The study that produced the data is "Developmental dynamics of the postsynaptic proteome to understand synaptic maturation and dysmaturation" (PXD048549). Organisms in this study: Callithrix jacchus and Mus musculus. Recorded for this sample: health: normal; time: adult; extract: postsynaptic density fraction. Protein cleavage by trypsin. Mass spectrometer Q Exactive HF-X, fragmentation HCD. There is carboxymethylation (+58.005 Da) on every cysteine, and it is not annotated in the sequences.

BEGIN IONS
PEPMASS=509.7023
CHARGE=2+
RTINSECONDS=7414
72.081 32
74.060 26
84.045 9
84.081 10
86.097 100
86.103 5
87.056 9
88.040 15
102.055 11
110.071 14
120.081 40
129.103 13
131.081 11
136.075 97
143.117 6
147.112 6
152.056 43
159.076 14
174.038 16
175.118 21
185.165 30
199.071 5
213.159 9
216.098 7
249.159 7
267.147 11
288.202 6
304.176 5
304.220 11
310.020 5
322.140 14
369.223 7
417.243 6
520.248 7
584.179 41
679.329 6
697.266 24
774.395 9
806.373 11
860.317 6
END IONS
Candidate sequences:
#1 TGYLSCCR, probable, 95%
Modifications: only the fixed ones; Elemental formula: C40H63N11O16S2; Theoretical neutral mass: 1017.3896 Da; Bonds covered: 4 of 7; Observed mass: 1017.390 Da; Cleavage: one end was not made by the enzyme
Fragment assignments:
175.118,y1
584.179,y4
697.266,y5
860.317,y6
159.076,b2
322.140,b3
74.060,a1
131.081,a2
86.097,immonium L/I
136.075,immonium Y